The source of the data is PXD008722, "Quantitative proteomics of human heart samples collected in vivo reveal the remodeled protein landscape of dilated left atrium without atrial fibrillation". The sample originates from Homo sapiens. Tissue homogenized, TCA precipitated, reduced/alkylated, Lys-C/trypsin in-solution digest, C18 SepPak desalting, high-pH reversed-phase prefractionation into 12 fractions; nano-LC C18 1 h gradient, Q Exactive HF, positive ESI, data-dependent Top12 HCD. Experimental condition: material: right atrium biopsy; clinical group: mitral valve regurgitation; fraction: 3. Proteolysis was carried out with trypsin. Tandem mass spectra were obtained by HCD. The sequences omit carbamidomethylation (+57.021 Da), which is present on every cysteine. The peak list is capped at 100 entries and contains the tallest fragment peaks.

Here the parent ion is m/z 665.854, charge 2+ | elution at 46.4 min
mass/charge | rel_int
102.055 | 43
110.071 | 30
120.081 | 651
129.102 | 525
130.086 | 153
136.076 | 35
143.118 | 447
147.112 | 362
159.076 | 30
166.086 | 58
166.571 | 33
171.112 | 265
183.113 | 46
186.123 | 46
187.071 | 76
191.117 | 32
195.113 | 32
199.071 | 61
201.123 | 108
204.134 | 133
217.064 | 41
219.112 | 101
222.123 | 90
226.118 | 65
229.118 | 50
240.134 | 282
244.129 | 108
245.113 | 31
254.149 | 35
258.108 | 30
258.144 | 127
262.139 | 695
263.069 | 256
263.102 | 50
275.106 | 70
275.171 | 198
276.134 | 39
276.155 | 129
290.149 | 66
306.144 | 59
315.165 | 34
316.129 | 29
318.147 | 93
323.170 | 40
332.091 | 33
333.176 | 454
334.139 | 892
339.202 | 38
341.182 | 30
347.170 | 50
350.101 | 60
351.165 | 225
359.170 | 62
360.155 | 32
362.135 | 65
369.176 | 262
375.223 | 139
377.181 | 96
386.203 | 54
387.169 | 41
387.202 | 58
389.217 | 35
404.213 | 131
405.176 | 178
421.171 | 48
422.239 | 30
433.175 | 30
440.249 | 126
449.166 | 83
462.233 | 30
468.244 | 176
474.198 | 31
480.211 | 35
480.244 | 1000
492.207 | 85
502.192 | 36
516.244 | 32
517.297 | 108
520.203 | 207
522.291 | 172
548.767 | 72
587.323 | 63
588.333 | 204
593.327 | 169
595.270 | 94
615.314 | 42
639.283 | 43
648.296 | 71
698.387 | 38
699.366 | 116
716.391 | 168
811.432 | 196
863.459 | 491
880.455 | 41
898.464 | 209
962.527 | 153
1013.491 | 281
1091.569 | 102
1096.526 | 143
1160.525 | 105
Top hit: [Gln->pyro-Glu]-QKEVFQALEAGK
Certainty: 99%
Other candidates: none found
PTMs: cyclisation to pyroglutamate on the N-terminus
Molecular formula: C60H95N15O19
Monoisotopic mass: 1329.6929 Da
Backbone bonds with an ion: 10 of 11
Organism: Homo sapiens
Observed mass: 1329.693 Da
Ions assigned: 102.055 = imm E, 120.081 = imm F, 129.102 = y1-H2O, 130.086 = y1-NH3, 147.112 = y1, 186.123 = y2-H2O, 204.134 = y2, 222.123 = b2-H2O, 240.134 = b2, 258.108 = int(EAG), 258.144 = y3-NH3, 275.171 = y3, 341.182 = a3, 347.170 = int(FQA), 351.165 = b3-H2O, 369.176 = b3, 386.203 = y4-H2O, 404.213 = y4, 440.249 = a4, 468.244 = b4, 517.297 = y5, 588.333 = y6, 615.314 = b5, 698.387 = y7-H2O, 699.366 = y7-NH3, 716.391 = y7, 863.459 = y8, 962.527 = y9, 1091.569 = y10